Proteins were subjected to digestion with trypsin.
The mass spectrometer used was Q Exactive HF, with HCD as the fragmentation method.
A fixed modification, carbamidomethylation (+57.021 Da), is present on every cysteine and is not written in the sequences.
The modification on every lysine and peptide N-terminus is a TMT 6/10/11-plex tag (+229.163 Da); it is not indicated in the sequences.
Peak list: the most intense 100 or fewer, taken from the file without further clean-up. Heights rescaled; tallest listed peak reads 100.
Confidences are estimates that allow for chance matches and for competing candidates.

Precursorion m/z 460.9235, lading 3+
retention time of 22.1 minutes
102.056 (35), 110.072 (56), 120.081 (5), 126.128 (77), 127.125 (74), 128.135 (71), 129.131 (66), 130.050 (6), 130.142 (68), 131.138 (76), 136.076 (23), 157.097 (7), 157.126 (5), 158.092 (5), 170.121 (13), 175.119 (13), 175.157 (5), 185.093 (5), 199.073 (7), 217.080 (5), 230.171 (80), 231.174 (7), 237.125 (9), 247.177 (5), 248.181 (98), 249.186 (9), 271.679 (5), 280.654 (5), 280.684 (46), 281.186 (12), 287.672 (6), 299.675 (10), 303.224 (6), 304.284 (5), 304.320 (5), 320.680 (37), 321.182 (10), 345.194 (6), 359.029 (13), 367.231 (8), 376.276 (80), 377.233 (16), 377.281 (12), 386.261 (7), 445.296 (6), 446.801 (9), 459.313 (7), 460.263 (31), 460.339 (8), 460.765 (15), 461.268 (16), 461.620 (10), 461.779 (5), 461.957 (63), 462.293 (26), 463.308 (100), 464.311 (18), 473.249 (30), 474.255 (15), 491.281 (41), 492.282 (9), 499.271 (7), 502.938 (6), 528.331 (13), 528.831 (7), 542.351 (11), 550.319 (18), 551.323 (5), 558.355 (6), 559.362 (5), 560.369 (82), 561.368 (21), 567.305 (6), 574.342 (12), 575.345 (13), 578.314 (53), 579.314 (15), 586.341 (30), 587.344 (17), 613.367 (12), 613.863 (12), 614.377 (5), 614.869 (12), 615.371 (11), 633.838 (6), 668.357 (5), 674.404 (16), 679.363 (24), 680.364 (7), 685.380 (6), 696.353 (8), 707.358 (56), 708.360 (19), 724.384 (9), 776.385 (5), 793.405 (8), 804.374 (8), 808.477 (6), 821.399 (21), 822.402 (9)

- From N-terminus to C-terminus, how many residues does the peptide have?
  8 amino acid residues.

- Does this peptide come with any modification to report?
  No modifications to list.

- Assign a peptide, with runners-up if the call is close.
    FNSENPSK (confidence 99%)

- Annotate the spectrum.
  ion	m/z
Imm-E	102.06
Imm-F	120.08
tag reporter	126.13
tag reporter	127.13
tag reporter	128.14
tag reporter	129.13
tag reporter	130.14
tag reporter	131.14
int PS-CO	157.10
int PS	185.09
int SE-H2O	199.07
int SE	217.08
tag ion	230.17
tag ion+i	231.17
y3-H2O²⁺	271.68
y3²⁺	280.68
y3²⁺+i	281.19
y1	376.28
y1+i	377.28
y2-H2O	445.30
y2	463.31
y2+i	464.31
b2	491.28
b2+i	492.28
y3-H2O	542.35
a3	550.32
a3+i	551.32
b3	578.31
b3+i	579.31
y4	674.40
a4	679.36
a4+i	680.36
b4	707.36
b4+i	708.36
a5	793.41
b5-NH3	804.37
b5	821.40
b5+i	822.40

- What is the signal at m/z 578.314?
  The signal at m/z 578.314 is annotated b3: the first 3 residues (FNS), charge 1+.